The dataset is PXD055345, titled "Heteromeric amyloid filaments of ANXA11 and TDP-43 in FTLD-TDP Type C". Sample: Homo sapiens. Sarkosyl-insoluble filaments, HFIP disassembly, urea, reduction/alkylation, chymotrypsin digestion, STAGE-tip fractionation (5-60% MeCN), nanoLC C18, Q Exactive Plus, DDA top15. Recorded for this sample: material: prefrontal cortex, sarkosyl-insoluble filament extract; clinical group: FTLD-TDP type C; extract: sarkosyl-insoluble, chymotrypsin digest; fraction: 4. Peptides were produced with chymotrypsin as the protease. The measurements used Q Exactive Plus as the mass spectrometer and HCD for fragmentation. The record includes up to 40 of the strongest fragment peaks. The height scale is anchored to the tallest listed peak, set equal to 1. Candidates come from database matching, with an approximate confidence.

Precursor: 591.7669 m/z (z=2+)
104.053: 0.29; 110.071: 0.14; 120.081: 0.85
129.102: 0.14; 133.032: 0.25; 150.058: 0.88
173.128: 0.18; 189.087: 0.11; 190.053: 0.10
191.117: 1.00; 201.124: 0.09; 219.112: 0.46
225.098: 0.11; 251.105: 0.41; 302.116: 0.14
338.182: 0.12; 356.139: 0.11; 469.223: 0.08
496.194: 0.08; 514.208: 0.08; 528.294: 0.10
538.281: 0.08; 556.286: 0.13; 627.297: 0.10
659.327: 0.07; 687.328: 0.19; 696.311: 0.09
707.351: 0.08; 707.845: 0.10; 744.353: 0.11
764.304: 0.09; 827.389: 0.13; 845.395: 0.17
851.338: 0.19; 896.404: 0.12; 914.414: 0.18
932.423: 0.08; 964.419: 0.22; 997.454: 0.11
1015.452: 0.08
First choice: AFISHMGTSTM - almost certain, 99%
Modified residues: none
Mass error: -1.4 ppm
Intensity explained: 82%
Bonds covered: 9 of 10
Residues whose order the peaks leave open: A1-F2
Fragment assignments: 191.117 is a2 | 150.058 is y1 | 120.081 is immonium F | 219.112 is b2 | 251.105 is y2 | 104.053 is immonium M | 964.419 is y9 | 851.338 is y8 | 687.328 is b6 | 173.128 is internal IS-28 | 914.414 is b9-18 | 845.395 is b8 | 110.071 is immonium H | 827.389 is b8-18 | 556.286 is b5 | 338.182 is internal ISH | 744.353 is b7 | 225.098 is internal SH | 189.087 is internal TS | 356.139 is internal SHM | 528.294 is a5 | 764.304 is y7 | 201.124 is internal IS | 469.223 is internal ISHM | 538.281 is b5-18 | 932.423 is b9 | 659.327 is a6